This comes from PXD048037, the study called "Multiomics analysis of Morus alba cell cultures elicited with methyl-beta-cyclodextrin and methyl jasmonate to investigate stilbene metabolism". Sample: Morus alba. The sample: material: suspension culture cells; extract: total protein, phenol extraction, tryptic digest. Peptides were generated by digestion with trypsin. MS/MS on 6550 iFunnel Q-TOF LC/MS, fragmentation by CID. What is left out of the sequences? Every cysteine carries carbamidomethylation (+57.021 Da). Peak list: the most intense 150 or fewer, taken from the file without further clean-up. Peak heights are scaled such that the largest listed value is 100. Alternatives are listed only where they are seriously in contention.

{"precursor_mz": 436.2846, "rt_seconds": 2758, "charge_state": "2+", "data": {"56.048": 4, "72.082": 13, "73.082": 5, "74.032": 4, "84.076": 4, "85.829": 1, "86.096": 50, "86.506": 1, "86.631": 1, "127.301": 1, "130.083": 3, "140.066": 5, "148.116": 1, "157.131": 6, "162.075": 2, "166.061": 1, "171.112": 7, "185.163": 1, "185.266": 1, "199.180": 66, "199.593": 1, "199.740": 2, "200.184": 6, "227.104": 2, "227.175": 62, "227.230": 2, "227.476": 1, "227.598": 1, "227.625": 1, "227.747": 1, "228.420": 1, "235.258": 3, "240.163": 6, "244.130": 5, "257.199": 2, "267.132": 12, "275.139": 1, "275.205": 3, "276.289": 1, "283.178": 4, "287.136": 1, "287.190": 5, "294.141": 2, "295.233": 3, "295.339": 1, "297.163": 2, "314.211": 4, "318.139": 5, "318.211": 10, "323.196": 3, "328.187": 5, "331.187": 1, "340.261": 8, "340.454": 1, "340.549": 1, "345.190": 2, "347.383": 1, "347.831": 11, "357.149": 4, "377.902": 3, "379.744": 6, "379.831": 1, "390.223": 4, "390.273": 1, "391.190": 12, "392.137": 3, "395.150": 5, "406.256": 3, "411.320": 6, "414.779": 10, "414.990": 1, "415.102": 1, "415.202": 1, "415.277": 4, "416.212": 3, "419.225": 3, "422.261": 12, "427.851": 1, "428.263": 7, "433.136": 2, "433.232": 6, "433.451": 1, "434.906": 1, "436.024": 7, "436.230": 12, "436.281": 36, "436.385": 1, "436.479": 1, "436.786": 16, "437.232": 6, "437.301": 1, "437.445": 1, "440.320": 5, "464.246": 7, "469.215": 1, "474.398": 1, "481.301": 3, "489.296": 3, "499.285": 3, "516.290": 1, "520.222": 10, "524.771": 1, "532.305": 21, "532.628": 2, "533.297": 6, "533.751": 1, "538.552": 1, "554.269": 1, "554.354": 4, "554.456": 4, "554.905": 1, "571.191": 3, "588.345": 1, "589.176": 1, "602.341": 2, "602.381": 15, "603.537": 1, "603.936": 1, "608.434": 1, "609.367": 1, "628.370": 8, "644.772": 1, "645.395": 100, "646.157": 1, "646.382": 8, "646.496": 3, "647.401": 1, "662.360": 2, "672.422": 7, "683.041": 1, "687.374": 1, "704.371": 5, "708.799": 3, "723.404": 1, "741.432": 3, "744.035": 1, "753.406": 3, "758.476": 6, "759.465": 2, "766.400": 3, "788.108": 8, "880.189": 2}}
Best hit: LLLVDK(carb)K, 45%; else LLLVDKK(carb), 45%
Interpreted peaks, assuming the first: y2 +K(carb)K (318.21); y3 +D (433.23); y4 +V (532.31); y5 +L (645.40); y5²⁺ (323.20); y6 +L (758.48); y6²⁺ (379.74); b2 +LL (227.18); b3 +L (340.26); b5 +VD (554.35); y3-NH3 (416.21); y5-NH3 (628.37); a2 (199.18); precursor²⁺ (436.28); DK(carb) internal (287.14); LVD internal (328.19); LVDK(carb) internal (499.29); imm. V (72.08); imm. L/I (86.10); a2 13C (200.18); precursor²⁺ 13C (436.79)